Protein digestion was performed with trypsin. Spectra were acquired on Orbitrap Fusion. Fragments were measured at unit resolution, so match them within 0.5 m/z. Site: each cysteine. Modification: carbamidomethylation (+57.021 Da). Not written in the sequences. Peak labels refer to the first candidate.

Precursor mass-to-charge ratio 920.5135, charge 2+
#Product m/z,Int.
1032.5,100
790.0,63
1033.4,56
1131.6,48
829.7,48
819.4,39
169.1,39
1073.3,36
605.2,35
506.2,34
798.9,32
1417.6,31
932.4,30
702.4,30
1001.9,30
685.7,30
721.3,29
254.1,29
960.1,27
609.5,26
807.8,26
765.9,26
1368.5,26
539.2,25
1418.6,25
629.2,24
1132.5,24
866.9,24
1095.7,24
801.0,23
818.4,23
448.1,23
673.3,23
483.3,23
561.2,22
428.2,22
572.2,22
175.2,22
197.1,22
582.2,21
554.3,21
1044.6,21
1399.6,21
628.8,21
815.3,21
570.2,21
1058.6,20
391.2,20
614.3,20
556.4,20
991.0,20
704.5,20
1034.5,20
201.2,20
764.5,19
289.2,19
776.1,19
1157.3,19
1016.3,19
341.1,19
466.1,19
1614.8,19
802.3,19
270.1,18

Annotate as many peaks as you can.
175.2	y1 +R
391.2	y3 +TD
506.2	y4 +D
605.2	y5 +V
704.5	y6 +V
818.4	y7 +N
466.1	y8^2+ +L
1032.5	y9 +T
1131.6	y10 +V
1417.6	y13 +GTQ
1033.4	y9 isotope
1132.5	y10 isotope
1418.6	y13 isotope

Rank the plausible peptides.
LIPVGTQVTLNVVDTDR - confident

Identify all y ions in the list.
y1, y3, y4, y5, y6, y7, y8, y9, y10 and y13.